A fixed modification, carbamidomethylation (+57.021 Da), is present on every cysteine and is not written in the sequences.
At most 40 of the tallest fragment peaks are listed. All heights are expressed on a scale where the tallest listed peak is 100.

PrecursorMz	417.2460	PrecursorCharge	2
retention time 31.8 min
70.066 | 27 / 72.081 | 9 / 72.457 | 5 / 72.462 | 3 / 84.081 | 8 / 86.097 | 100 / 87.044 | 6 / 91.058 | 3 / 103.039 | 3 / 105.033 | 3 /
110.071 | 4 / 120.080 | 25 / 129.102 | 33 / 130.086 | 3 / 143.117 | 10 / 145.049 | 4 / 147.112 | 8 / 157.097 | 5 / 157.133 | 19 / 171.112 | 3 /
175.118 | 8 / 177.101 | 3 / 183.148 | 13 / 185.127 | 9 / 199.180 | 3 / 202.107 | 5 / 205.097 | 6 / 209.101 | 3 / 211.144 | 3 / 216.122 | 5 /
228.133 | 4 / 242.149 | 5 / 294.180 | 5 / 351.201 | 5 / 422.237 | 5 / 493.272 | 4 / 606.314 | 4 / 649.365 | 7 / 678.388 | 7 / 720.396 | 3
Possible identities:
1. LAGVAAGFK (confidence 99%)
Formula: C39H64N10O10; Precursor mass error: -3.9 ppm; Share of listed intensity explained: 72%; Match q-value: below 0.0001; Organism: Nitrospira moscoviensis; Precursor neutral mass: 832.477 Da
Labelled peaks:
70.066 | 27 = unknown / 72.081 | 9 = imm(V) / 72.457 | 5 = unknown / 72.462 | 3 = unknown / 84.081 | 8 = imm(K-NH3) / 86.097 | 100 = imm(L/I) / 87.044 | 6 = unknown / 91.058 | 3 = unknown / 103.039 | 3 = unknown / 105.033 | 3 = unknown /
110.071 | 4 = unknown / 120.080 | 25 = imm(F) / 129.102 | 33 = y1-H2O / 130.086 | 3 = y1-NH3 / 143.117 | 10 = int VA-CO / 145.049 | 4 = unknown / 147.112 | 8 = y1 / 157.097 | 5 = int GV / 157.133 | 19 = a2 / 171.112 | 3 = int VA /
175.118 | 8 = unknown / 177.101 | 3 = int GF-CO / 183.148 | 13 = unknown / 185.127 | 9 = b2 / 199.180 | 3 = unknown / 202.107 | 5 = unknown / 205.097 | 6 = int GF / 209.101 | 3 = unknown / 211.144 | 3 = unknown / 216.122 | 5 = unknown /
228.133 | 4 = int AGV / 242.149 | 5 = b3 / 294.180 | 5 = y2 / 351.201 | 5 = y3 / 422.237 | 5 = y4 / 493.272 | 4 = y5 / 606.314 | 4 = unknown / 649.365 | 7 = y7 / 678.388 | 7 = unknown / 720.396 | 3 = y8

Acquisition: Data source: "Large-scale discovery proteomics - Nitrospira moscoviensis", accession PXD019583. The sample was prepared from Nitrospira moscoviensis. Experimental condition: run type: fraction series; strain: M-1; genome: NZ_CP011801.1; material: cells; medium: NOB mineral salts medium with nitrite; setting: membrane bioreactor, steady state; extract: soluble protein fraction, high pH reversed-phase fractionated; fraction: high pH fraction 6. The peptides result from digestion with trypsin. Data acquired on Q Exactive.